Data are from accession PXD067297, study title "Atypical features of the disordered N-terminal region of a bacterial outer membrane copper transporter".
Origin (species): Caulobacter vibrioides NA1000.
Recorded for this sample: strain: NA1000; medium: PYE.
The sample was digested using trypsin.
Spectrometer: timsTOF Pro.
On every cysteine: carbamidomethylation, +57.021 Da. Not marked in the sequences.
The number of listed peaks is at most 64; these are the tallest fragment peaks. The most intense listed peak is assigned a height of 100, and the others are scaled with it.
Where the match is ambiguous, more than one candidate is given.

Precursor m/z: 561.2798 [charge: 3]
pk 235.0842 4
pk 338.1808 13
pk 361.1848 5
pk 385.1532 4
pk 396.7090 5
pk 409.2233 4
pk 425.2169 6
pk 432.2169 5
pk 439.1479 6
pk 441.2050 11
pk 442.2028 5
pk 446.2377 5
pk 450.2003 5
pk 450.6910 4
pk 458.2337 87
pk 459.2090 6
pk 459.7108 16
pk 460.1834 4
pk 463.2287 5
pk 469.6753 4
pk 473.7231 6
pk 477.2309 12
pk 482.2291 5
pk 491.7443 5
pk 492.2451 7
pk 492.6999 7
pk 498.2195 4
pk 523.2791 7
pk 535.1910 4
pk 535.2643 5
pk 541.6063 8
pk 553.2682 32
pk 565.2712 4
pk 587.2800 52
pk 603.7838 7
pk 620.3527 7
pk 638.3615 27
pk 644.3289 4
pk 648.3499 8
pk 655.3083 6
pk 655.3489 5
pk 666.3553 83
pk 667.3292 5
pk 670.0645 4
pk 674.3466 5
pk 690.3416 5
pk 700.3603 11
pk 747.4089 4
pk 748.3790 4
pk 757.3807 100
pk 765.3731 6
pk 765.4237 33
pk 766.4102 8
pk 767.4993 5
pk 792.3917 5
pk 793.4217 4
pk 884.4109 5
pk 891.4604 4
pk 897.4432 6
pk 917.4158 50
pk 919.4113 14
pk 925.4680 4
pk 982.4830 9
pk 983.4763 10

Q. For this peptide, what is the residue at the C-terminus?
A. Arginine [R].

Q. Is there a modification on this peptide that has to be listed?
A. No, there is none to report.

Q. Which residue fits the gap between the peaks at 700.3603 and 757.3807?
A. Observed difference: 57.0204. Matching residue: glycine (G). Residue mass: 57.0215.

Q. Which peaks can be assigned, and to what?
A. 361.18 is y3 +ADR, 458.23 is y4 +P, 587.28 is y5 +E, 700.36 is y6 +L, 757.38 is y7 +G, 917.42 is y8 +C, 459.21 is y8++, 338.18 is b3 +SHL, 425.22 is b4 +S, 553.27 is b6 +AG, 666.36 is b7 +L, 765.42 is b8 +V, 925.47 is b9 +C, 463.23 is b9++, 982.48 is b10 +G, 491.74 is b10++, 441.21 is y4-NH3, 450.20 is y8-H2O++, 450.69 is y8-NH3++, 535.26 is b6-H2O, 648.35 is b7-H2O, 747.41 is b8-H2O, 638.36 is a7, 460.18 is internal CGLE

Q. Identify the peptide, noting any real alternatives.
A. {"SHLSAGLVCGLEPADR": "99%"}